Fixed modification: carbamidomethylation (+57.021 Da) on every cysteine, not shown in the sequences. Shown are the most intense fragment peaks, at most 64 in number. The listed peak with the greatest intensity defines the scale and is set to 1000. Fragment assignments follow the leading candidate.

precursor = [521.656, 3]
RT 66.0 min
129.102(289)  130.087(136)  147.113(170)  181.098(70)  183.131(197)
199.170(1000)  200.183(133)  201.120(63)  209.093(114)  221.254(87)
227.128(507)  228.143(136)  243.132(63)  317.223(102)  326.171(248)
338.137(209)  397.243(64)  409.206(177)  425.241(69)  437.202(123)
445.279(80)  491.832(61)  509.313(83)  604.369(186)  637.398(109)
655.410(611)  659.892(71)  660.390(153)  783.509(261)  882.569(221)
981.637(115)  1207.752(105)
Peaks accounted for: {"147.113": "y1 +K", "317.223": "y3 +GL", "445.279": "y4 +Q", "655.410": "y6 +PI", "783.509": "y7 +K", "882.569": "y8 +V", "981.637": "y9 +V", "1207.752": "y11 +PE", "604.369": "y11++", "129.102": "y1-H2O", "130.087": "y1-NH3", "659.892": "y12-H2O++", "660.390": "y12-NH3++", "326.171": "internal-PEV", "425.241": "internal-PEVV"}
Putative IDs:
* LIEPEVVKPIQGLK, probability 99%
Chemical formula: C73H127N17O20
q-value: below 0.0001
Protein's organism: Streptococcus pneumoniae
Observed mass: 1561.946 Da
Order taken from the database: L1-E3, P4-E5, P9-I10, G12-L13

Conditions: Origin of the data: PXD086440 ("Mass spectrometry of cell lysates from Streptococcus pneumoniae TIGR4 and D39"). Species listed for the study: Streptococcus pneumoniae TIGR4 and Streptococcus pneumoniae D39. Digestion of the proteins employed trypsin. Note that the instrument was Q Exactive HF.